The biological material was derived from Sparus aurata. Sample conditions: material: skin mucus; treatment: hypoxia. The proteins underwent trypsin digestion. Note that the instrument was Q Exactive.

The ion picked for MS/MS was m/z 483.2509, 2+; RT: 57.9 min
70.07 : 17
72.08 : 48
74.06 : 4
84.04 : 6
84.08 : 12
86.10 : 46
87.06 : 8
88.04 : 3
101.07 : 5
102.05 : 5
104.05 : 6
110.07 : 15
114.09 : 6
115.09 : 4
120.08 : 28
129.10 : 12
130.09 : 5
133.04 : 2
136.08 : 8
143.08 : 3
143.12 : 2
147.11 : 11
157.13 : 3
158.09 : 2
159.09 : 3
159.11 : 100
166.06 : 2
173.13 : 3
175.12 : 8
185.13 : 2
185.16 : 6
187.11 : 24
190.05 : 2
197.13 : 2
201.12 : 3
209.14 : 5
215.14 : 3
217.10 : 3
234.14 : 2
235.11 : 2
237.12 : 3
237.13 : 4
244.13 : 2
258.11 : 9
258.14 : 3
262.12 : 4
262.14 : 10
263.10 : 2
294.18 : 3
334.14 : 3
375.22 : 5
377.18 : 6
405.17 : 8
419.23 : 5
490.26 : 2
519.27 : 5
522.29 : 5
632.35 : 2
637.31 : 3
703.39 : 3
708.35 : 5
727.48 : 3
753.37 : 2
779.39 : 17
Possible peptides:
* SVAADFIDK (very strong, 99%)
Formula: C43H68N10O15
Cleavages seen: 7 of 8
Protein: Dehydrogenase/reductase SDR family member 6 (BDH2, A0A671WXL2)
Observed mass: 964.487 Da
Order taken from the database: S1-V2
Fragment annotation:
70.07 : 17 unassigned
72.08 : 48 imm. V
74.06 : 4 unassigned
84.04 : 6 unassigned
84.08 : 12 imm. K-NH3
86.10 : 46 imm. L/I
87.06 : 8 unassigned
88.04 : 3 imm. D
101.07 : 5 unassigned
102.05 : 5 unassigned
104.05 : 6 unassigned
110.07 : 15 unassigned
114.09 : 6 unassigned
115.09 : 4 int(AA-CO)
120.08 : 28 imm. F
129.10 : 12 y1-H2O
130.09 : 5 y1-NH3
133.04 : 2 unassigned
136.08 : 8 unassigned
143.08 : 3 int(AA)
143.12 : 2 unassigned
147.11 : 11 y1
157.13 : 3 unassigned
158.09 : 2 unassigned
159.09 : 3 unassigned
159.11 : 100 a2
166.06 : 2 unassigned
173.13 : 3 unassigned
175.12 : 8 unassigned
185.13 : 2 unassigned
185.16 : 6 unassigned
187.11 : 24 b2
190.05 : 2 unassigned
197.13 : 2 unassigned
201.12 : 3 unassigned
209.14 : 5 unassigned
215.14 : 3 unassigned
217.10 : 3 unassigned
234.14 : 2 unassigned
235.11 : 2 int(DF-CO)
237.12 : 3 unassigned
237.13 : 4 unassigned
244.13 : 2 y2-H2O
258.11 : 9 int(AAD)
258.14 : 3 b3
262.12 : 4 unassigned
262.14 : 10 y2
263.10 : 2 int(DF)
294.18 : 3 unassigned
334.14 : 3 int(ADF)
375.22 : 5 y3
377.18 : 6 unassigned
405.17 : 8 int(AADF)
419.23 : 5 unassigned
490.26 : 2 unassigned
519.27 : 5 unassigned
522.29 : 5 y4
632.35 : 2 unassigned
637.31 : 3 y5
703.39 : 3 unassigned
708.35 : 5 y6
727.48 : 3 unassigned
753.37 : 2 unassigned
779.39 : 17 y7